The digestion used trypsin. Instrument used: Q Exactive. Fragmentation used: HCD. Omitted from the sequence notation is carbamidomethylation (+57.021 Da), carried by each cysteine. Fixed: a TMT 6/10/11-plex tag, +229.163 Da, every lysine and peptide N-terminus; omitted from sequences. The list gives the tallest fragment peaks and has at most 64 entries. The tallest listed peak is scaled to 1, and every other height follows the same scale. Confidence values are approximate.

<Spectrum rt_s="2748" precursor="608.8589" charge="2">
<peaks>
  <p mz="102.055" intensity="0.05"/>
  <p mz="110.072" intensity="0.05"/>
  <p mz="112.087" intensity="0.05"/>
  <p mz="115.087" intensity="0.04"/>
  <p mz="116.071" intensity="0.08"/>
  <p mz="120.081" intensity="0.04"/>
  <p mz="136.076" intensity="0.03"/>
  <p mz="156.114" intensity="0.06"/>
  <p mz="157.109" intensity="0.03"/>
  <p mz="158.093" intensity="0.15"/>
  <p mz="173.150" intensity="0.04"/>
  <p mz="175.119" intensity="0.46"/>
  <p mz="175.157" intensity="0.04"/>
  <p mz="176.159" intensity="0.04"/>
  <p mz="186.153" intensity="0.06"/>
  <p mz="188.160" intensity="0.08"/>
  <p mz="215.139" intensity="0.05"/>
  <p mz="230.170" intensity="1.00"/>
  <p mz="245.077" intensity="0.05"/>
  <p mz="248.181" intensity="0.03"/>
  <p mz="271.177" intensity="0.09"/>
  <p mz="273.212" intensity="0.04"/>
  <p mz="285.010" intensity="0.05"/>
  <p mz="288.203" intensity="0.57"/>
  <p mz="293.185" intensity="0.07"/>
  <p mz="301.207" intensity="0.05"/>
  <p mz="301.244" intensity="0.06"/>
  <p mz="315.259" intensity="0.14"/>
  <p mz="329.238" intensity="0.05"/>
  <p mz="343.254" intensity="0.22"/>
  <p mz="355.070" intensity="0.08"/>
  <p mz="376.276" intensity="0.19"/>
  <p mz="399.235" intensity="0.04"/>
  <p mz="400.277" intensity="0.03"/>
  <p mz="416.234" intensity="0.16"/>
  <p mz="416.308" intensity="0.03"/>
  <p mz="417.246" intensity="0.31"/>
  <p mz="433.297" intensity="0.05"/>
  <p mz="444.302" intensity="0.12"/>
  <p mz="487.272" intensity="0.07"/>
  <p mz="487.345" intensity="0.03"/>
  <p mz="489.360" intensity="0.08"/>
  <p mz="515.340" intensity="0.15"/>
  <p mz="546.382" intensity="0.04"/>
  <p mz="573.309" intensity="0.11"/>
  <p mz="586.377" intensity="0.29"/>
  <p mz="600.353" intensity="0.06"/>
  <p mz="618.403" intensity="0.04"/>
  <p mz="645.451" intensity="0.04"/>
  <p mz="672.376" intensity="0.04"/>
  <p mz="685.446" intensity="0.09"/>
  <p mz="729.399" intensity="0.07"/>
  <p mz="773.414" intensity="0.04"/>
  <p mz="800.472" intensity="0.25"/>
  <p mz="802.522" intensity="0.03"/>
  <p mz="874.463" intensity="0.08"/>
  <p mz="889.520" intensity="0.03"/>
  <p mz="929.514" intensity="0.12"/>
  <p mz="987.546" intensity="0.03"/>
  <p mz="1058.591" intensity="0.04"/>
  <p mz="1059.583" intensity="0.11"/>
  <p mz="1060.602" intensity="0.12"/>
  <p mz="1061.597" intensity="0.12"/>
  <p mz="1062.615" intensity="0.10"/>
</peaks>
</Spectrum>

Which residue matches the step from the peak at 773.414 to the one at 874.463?
The spacing of 101.049 matches threonine (T), whose residue mass is 101.048.

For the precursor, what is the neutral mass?
Taking the proton mass 1.00728 off the m/z and then multiplying by 2 gives 1215.703 Da.

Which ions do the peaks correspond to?
- y1 +R, 175.119
- y2 +L, 288.203
- y3 +E, 417.246
- y7, 773.414
- y8 +T, 874.463
- b1 +L, 343.254
- b2 +T, 444.302
- b3 +A, 515.340
- b4 +A, 586.377
- b5 +V, 685.446
- b6 +D, 800.472
- b7 +E, 929.514
- y1-H2O, 157.109
- y1-NH3, 158.093
- y2-NH3, 271.177
- y3-H2O, 399.235
- a1, 315.259
- a2, 416.308
- a3, 487.345
- internal DE, 245.077
- E immonium, 102.055
- R-NH3 immonium, 112.087
- whole tag, 230.170

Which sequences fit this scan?
LTAAVDELR, probability 0.99

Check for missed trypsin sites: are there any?
No site was missed.

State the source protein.
Peroxisomal trans-2-enoyl-CoA reductase (Pecr, Q99MZ7), residues 55 to 63.

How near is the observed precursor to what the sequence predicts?
By calculation the m/z is 608.8586, which means an error of +0.5 ppm.

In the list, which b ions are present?
b1, b2, b3, b4, b5, b6 and b7.